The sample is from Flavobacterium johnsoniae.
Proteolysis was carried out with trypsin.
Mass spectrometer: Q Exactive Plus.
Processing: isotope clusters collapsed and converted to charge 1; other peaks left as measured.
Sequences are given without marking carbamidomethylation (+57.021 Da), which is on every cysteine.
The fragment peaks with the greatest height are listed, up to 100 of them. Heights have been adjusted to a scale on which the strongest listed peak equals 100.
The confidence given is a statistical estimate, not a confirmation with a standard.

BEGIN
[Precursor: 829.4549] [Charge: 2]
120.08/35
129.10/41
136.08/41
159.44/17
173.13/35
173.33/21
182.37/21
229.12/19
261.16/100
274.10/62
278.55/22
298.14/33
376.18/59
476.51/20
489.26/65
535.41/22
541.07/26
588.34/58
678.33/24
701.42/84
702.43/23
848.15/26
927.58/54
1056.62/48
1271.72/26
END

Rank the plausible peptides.
LSDASQELLLVLDNK [very high, 99%]

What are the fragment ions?
  261.16 y2+
  376.18 y3+
  489.26 y4+
  588.34 y5+
  701.42 y6+
  927.58 y8+
  1056.62 y9+
  1271.72 y11+
  129.10 y1-H2O+
  298.14 b3-H2O+
  173.13 a2+
  274.10 internal SDA

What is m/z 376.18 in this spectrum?
m/z 376.18 is identified as y3+, representing the last 3 residues (DNK), charge 1+.